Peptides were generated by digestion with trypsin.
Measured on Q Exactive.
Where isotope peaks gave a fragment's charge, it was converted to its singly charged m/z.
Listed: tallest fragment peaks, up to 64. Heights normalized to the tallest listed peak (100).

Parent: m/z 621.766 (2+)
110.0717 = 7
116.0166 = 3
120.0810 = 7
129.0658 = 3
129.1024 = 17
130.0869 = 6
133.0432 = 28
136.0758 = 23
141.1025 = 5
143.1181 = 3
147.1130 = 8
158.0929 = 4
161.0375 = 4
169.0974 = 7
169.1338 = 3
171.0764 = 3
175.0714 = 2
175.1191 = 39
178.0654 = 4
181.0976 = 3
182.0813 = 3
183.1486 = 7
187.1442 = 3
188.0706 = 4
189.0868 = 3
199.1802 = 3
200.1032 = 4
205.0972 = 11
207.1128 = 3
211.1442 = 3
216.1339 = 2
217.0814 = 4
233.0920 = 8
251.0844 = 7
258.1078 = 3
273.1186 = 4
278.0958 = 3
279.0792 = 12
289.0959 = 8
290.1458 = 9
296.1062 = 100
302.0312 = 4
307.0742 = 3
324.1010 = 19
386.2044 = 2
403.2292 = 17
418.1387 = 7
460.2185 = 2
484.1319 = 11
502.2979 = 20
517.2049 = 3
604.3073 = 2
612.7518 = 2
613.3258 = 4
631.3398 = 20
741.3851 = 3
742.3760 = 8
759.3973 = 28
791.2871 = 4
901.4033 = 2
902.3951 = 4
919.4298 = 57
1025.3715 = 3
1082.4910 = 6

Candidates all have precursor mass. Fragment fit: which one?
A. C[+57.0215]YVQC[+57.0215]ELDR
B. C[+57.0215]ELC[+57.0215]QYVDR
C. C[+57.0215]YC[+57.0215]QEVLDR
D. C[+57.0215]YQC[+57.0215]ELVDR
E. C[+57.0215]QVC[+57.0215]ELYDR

Selected: C, C[+57.0215]YC[+57.0215]QEVLDR.

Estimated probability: 0.99
Ion assignments:
a1 133.0432
imm(Y) 136.0758
y1-17 158.0929
y1 175.1191
int(QE) 258.1078
y2-17 273.1186
int(C[+57.0215]Q) 289.0959
y2 290.1458
a2 296.1062
b2 324.1010
y3-17 386.2044
y3 403.2292
int(C[+57.0215]QE) 418.1387
y7^2 460.2185
b3 484.1319
y4 502.2979
int(C[+57.0215]QEV) 517.2049
y5-18 613.3258
y5 631.3398
y6-18 741.3851
y6-17 742.3760
y6 759.3973
y7-17 902.3951
y7 919.4298
y8 1082.4910